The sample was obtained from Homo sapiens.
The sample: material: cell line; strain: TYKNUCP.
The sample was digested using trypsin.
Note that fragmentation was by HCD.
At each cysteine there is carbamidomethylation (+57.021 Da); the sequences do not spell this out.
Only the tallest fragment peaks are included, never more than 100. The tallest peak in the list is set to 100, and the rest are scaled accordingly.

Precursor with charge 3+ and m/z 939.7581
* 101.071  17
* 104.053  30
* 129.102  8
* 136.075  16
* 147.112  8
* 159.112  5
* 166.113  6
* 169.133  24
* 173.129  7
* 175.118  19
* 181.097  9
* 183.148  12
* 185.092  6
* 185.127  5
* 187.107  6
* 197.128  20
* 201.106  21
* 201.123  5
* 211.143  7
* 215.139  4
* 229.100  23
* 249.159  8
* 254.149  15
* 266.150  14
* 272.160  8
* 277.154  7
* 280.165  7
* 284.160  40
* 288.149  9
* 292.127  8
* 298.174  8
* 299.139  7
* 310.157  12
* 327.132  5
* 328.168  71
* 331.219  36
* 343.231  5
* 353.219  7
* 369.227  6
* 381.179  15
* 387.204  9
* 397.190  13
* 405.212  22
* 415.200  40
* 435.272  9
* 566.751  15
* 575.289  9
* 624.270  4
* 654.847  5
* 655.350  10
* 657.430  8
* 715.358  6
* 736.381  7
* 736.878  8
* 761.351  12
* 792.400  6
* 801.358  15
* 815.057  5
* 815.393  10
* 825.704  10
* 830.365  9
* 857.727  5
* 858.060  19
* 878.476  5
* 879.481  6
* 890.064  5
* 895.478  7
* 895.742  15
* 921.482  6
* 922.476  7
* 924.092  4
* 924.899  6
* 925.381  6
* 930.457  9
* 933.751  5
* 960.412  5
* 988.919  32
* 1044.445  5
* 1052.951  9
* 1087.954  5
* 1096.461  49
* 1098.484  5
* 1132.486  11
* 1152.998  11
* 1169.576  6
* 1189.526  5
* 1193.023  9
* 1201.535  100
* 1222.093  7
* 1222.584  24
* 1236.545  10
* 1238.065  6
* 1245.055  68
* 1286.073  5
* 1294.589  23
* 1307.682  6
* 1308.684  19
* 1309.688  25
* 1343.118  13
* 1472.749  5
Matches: {"MPVSPISQGASWAQEDQQDADEDRR with an M+1 precursor": "high"}
Modified residues: none; Molecular formula: C115H178N36O45S; Monoisotopic mass: 2815.2467 Da; Share of listed intensity explained: 68%; Organism: Homo sapiens; Observed mass: 2816.252 Da (M+1 peak); Order not shown by the fragments: S11-E15, Q17-D19, A20-D21, E22-D23
Peaks accounted for: 1201.54 = y21^2; 328.17 = b3; 1245.06 = y22^2; 1096.46 = y19^2; 284.16 = int. PVS; 415.20 = b4; 331.22 = y2; 988.92 = y17^2; 104.05 = imm M; 169.13 = int. PV-CO; 1294.59 = y23^2; 229.10 = b2; 201.11 = a2; 197.13 = int. PV; 175.12 = y1; 101.07 = imm Q; 566.75 = y9^2; 381.18 = y6^2; 895.74 = y24^3; 266.15 = int. PVS-H2O; 1343.12 = y24^2; 397.19 = b4-H2O; 310.16 = b3-H2O; 761.35 = y6; 183.15 = int. PI-CO; 1153.00 = y20^2; 1132.49 = y9; 1236.55 = y22-NH3^2; 288.15 = y4^2; 575.29 = y4; 1193.02 = y21-NH3^2; 387.20 = a4; 830.37 = y22^3; 1052.95 = y18^2; 298.17 = int. SPI; 211.14 = int. PI; 280.17 = int. SPI-H2O; 173.13 = int. IS-CO; 187.11 = int. VS; 166.11 = y2^2; 924.90 = y15^2; 185.09 = int. SP; 159.11 = int. VS-CO; 1044.45 = y18-NH3^2; 960.41 = y16^2; 1087.95 = y19-NH3^2; 201.12 = int. IS; 933.75 = parent-NH3^3; 1286.07 = y23-NH3^2; 624.27 = y10^2